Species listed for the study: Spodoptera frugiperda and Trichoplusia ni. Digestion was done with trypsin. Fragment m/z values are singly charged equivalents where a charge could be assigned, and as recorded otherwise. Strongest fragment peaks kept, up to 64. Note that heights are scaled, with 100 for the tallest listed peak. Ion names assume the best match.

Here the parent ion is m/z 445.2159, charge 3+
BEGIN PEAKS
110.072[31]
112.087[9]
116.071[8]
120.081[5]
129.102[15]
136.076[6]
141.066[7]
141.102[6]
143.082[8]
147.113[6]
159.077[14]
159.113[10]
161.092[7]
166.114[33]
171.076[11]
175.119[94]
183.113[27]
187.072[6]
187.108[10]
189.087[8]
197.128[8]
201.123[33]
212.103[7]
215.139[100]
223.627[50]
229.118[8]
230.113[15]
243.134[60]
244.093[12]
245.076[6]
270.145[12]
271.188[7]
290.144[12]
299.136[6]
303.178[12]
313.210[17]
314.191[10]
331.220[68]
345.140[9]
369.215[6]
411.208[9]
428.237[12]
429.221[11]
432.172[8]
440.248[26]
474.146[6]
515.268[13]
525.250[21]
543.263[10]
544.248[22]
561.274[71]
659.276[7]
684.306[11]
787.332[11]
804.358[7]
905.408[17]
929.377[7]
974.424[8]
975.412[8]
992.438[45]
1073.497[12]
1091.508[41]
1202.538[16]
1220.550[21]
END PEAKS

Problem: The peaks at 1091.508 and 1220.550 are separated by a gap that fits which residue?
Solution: The two peaks differ by 129.042; this matches glutamate (E), residue mass 129.043.

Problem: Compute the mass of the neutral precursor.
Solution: 1332.626 Da [(m/z − 1.00728) × 3].

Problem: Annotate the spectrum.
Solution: imm(R-NH3) (112.087), int VS-CO (159.113), int ST-CO (161.092), y2(2+) (166.114), int ST-H2O (171.076), y1 (175.119), int VS (187.108), int ST (189.087), int EV-CO (201.123), int TQ-H2O (212.103), a2 (215.139), y3(2+) (223.627), int EV (229.118), int TQ (230.113), b2 (243.134), int QD (244.093), y2-H2O (313.210), y2-NH3 (314.191), y2 (331.220), int TQD (345.140), y3-H2O (428.237), y3-NH3 (429.221), int STQD (432.172), int QDN(+0.98)D (474.146), y4-H2O (543.263), y4-NH3 (544.248), y4 (561.274), y5-NH3 (659.276), y6-NH3 (787.332), y6 (804.358), y7 (905.408), y8-H2O (974.424), y8-NH3 (975.412), y8 (992.438), y9-H2O (1073.497), y9 (1091.508), y10-H2O (1202.538), y10 (1220.550)

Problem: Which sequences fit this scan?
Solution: IEVSTQDN(+0.98)DRR
Estimated confidence: confident, 99%
Other contenders: none in contention